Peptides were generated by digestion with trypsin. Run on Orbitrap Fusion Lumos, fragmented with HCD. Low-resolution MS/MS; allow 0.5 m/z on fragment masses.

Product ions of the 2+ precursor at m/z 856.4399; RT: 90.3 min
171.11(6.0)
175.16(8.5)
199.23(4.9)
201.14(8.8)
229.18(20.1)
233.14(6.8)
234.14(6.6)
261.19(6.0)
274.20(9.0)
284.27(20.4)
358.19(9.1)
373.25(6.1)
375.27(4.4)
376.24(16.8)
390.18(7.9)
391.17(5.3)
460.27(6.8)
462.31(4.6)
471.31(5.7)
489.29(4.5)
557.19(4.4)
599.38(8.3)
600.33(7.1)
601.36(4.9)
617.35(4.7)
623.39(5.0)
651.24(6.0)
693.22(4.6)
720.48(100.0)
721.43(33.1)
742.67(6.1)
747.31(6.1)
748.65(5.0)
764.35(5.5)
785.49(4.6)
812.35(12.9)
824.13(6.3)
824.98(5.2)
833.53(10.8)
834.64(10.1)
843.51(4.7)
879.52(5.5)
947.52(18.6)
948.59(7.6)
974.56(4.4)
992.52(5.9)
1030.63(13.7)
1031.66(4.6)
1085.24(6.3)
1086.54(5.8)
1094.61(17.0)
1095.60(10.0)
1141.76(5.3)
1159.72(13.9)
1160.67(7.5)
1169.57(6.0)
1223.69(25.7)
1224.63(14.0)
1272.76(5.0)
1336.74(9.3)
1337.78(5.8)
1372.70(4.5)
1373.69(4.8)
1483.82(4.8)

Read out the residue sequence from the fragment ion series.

The precursor, m/z 856.4399 with charge state 2+, has neutral mass 1710.865 Da.

y ions: C-terminus first, starting mass water plus a proton (19.018):
y1 175.16: +156.14 = R
y2 274.20: +99.04 = V
y3 373.25: +99.05 = V
y4 460.27: +87.02 = S
y5 623.39: +163.12 = Y
y6 720.48: +97.09 = P
y7 833.53: +113.05 = L/I
y8 947.52: +113.99 = N
y9 1094.61: +147.09 = a gap consistent with F, or M(+15.99)
y10 1223.69: +129.08 = E
y11 1336.74: +113.05 = L/I
y12 1483.82: +147.08 = F
The last y ion falls 228.05 short of MH+, which corresponds to perhaps D + L/I, or E + V, or M + P, or N + N (order unknown)

b series read N-terminus first; origin at a proton (1.007):
b2 229.18: +228.17 = perhaps D + L/I, or E + V, or M + P, or N + N (order unknown)
b3 376.24: +147.06 = F
b4 489.29: +113.05 = L/I
b? 879.52: +390.23 = an unread stretch
b? 992.52: +113.00 = L/I

From these steps alone: [228.17]FLE[147.09]NLPYSVVR. Each L may be isoleucine.

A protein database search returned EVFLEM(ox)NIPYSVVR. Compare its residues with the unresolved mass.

Gap 228.17 -> EV (228.111)
Gap 147.09 -> M(ox) (147.035)
Its calculated mass is 1710.865 Da, and the precursor gives 1710.865.

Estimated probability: 99%
Peak assignments:
175.16: y1
274.20: y2
373.25: y3
460.27: y4
623.39: y5
720.48: y6
833.53: y7
947.52: y8
1094.61: y9
1223.69: y10
1336.74: y11
1483.82: y12
742.67: y12++
229.18: b2
376.24: b3
489.29: b4
879.52: b7
992.52: b8
358.19: b3-H2O
471.31: b4-H2O
747.31: b6-H2O
974.56: b8-H2O
201.14: a2
721.43: y6 M+1
948.59: y8 M+1
1095.60: y9 M+1
1224.63: y10 M+1
1337.78: y11 M+1